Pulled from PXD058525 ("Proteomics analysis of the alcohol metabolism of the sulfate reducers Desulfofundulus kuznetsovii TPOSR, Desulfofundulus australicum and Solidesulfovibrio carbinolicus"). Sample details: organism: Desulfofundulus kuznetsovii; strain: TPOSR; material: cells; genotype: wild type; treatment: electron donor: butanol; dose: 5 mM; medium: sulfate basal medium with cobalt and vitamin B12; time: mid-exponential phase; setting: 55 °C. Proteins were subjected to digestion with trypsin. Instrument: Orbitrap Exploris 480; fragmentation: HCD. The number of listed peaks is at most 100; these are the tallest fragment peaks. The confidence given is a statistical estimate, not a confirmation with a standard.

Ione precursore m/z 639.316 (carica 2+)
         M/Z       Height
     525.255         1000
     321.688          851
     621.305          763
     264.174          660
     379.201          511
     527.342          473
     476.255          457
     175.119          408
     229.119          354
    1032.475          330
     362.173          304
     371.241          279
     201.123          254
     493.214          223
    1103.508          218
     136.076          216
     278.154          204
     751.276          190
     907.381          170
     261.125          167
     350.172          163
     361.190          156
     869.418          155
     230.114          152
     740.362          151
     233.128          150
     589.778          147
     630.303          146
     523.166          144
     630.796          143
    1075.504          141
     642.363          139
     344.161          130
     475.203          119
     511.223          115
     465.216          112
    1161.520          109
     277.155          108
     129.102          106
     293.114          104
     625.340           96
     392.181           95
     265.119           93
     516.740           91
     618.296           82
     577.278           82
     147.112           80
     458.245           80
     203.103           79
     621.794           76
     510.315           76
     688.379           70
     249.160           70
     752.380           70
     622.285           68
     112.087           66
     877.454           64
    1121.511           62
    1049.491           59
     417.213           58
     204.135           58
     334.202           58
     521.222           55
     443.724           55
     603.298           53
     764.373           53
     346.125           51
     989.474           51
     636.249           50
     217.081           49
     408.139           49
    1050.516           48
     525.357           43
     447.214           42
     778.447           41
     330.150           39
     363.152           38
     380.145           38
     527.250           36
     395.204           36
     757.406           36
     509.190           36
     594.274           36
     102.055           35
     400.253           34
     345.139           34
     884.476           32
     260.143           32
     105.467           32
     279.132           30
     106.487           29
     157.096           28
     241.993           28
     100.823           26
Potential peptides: {"VEYEDDRPVR": "good, 90%"}
Modified residues: none
Share of listed intensity explained: 55%
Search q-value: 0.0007
Measured neutral mass: 1276.617 Da
Peptide ends: one end was not made by the enzyme
Order taken from the database: P8-V9
Peak assignments:
525.255  y8^2+
321.688  y5^2+
379.201  y6^2+
527.342  y4
175.119  y1
229.119  b2
1032.475  y8-NH3
371.241  y3
201.123  a2
1103.508  b9
136.076  imm. Y
751.276  b6
907.381  b7
869.418  y7-NH3
740.362  y6-NH3
589.778  y9^2+
630.303  p-H2O^2+
523.166  internal YEDD
630.796  p-NH3^2+
1075.504  a9
642.363  y5
1161.520  y9-NH3
293.114  internal EY
625.340  y5-NH3
392.181  b3
265.119  internal EY-CO
516.740  y8-NH3^2+
510.315  y4-NH3
112.087  imm. R-NH3
1049.491  y8
521.222  b4
443.724  y7^2+
636.249  b5
408.139  internal YED
757.406  y6
102.055  imm. E